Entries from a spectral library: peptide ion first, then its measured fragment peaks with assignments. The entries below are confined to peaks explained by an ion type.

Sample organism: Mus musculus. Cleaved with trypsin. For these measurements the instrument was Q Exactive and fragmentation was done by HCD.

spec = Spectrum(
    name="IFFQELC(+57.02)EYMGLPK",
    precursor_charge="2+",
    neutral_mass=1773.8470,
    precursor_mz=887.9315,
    MZ=np.array([120.081,129.102,147.113,226.156,233.165,244.166,258.108,261.160,276.135,405.175,414.272,545.310,997.445,1110.523,1350.617]),
    I=np.array([88,23,12,19,81,100,15,89,23,29,35,25,29,21,16]),
    assignment=["imm F","y1-H2O","y1","y2-H2O","a2","y2","int QE","b2","int FQ","int FQE","y4","y5","y8","y9","y11-NH3"]
)
Certainty: 99%

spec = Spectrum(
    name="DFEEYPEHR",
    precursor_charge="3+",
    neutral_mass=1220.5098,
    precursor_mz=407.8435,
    MZ=np.array([102.055,110.072,120.081,136.076,175.119,199.107,227.102,231.097,235.107,241.080,245.092,259.092,263.102,269.640,312.178,423.209,441.222,471.210,538.273,701.340]),
    I=np.array([7,14,57,76,32,8,5,14,100,10,4,14,6,44,33,4,16,6,58,8]),
    assignment=["imm E","imm H","imm F","imm Y","y1","int PE-CO","int PE","int EE-CO","a2","int EE-H2O","b2-H2O","int EE","b2","y4++","y2","y3-H2O","y3","y7-H2O++","y4","y5"]
)
Certainty: 99%

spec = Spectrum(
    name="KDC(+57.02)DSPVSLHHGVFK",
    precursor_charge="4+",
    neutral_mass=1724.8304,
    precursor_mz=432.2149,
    MZ=np.array([110.072,120.081,129.102,130.086,147.113,173.128,195.088,197.128,201.123,226.118,244.129,276.064,294.184,303.612,320.169,338.182,362.698,374.213,404.160,450.272,454.244,462.755,501.177,512.291,519.186,560.814,587.329,588.208,606.218,724.387,924.503]),
    I=np.array([43,51,100,36,59,29,9,27,13,11,11,8,27,8,9,15,44,23,16,24,9,62,9,25,38,18,34,37,55,20,18]),
    assignment=["imm H","imm F","y1-H2O","y1-NH3","y1","int SL-CO","int HG","y3++","int SL","b2-H2O","b2","int DC(+57.02)","y2","b5++","int SLH-H2O","int SLH","y6++","y10+++","b3","y4","y8-NH3++","y8++","b4-H2O","y9++","b4","y10++","y5","b5-H2O","b5","y6","y8"]
)
Certainty: 99%